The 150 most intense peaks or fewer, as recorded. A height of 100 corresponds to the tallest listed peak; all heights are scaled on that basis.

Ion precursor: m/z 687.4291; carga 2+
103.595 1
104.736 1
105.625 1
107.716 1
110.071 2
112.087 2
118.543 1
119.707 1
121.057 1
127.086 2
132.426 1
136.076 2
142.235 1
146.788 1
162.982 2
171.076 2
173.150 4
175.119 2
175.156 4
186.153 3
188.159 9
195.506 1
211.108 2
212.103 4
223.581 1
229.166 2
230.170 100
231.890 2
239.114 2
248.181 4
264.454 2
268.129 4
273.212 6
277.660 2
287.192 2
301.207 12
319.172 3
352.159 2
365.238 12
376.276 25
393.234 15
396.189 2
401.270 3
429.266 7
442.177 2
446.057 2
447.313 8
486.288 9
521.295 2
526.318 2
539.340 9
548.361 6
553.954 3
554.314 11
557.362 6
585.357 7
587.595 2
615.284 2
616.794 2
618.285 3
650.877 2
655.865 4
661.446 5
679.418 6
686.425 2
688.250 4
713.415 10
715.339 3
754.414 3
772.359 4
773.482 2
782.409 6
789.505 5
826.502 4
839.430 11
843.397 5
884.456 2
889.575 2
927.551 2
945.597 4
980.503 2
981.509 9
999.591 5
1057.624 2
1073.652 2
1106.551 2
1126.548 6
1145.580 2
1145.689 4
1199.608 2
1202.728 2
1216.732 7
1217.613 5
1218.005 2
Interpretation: [TMT6plex]-AQGVQLTAK[TMT6plex]
Estimated confidence: 0.99
Mods: a TMT 6/10/11-plex tag on the N-terminus and a TMT 6/10/11-plex tag on K9
Elemental formula: C55[13C]8H110N14[15N]2O17
Error: -0.5 ppm
Backbone bonds with an ion: 8 of 8
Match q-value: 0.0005
Neutral mass: 1372.844 Da
Residues the ladder does not order: none
Peak identities:
- whole tag, 230.170
- a1, 273.212
- b1, 301.207
- y1, 376.276
- a2, 401.270
- b2, 429.266
- y2, 447.313
- b3, 486.288
- y3, 548.361
- a4, 557.362
- b4, 585.357
- y4, 661.446
- b5, 713.415
- y5, 789.505
- b6, 826.502
- b7, 927.551
- y7, 945.597
- y8, 1073.652

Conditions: The digestion used trypsin. Acquisition instrument: Orbitrap Fusion Lumos.